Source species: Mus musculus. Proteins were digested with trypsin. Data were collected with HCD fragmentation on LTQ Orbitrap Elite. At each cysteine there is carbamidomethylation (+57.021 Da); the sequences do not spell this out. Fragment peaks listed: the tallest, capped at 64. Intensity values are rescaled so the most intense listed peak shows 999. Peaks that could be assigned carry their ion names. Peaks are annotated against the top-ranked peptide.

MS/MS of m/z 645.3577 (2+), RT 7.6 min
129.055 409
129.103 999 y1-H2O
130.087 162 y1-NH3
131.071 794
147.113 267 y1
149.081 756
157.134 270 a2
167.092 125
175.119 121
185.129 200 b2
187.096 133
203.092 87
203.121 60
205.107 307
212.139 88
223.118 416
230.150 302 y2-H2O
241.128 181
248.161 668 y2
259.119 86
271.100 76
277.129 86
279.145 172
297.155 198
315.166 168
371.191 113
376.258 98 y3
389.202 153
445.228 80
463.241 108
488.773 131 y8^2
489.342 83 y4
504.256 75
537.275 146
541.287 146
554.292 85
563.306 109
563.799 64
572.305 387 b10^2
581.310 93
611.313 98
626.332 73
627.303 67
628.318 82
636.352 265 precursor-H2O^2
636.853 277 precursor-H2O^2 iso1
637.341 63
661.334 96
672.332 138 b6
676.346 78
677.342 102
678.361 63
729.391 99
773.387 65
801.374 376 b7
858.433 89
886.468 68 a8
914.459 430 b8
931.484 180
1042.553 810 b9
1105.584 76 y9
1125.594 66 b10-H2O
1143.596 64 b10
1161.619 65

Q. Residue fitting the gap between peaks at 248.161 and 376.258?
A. The residue matching the gap of 128.097 is lysine (K), residue mass 128.095.

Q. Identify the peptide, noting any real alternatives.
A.
* ALESRDELKTK, probability 99%